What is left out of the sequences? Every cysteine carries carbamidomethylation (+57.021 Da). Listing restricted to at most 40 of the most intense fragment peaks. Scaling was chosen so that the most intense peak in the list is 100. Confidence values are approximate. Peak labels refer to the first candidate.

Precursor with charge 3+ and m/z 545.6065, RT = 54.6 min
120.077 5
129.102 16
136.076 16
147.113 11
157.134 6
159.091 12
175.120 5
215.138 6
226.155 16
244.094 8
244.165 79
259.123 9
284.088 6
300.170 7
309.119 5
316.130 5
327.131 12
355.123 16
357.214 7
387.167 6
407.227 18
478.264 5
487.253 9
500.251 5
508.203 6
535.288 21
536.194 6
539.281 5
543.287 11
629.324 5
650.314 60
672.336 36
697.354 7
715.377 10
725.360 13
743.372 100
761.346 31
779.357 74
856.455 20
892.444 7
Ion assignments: y1+ 147.113, y2+ 244.165, y3+ 407.227, y4+ 478.264, y5+ 535.288, y6+ 650.314, y7+ 779.357, y8+ 892.444, b3+ 357.214, b4+ 543.287, b5+ 672.336, b6+ 743.372, b7+ 856.455, y1-H2O+ 129.102, y2-H2O+ 226.155, y7-H2O+ 761.346, b6-H2O+ 725.360, a6+ 715.377, int. N(deam)GA 244.094, int. LW 300.170, int. WE 316.130, int. WEA 387.167, int. LWEA 500.251, Y immonium 136.076, W immonium 159.091
ID: KDLWEAIEN(deam)GAYPK (confidence 0.99)
PTMs: deamidation on N9
Formula: C75H111N17O24
Error: -0.7 ppm
Share of listed intensity explained: 84%
Bond coverage: 11 of 13
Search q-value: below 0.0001
From protein: Catalase (SMACR_04557, A0A8S8ZIV8)
Position in protein: 313-326
Organism: Sordaria macrospora
Neutral mass: 1633.798 Da

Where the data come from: The sample analysed here came from Sordaria macrospora. Conditions of this sample: strain: R19027 (wild type); genotype: wild type; genome: PRJNA391581; material: mycelium; time: 7 days; medium: BMM liquid medium; method: trypsin digestion, pH 8. Proteins were digested with trypsin.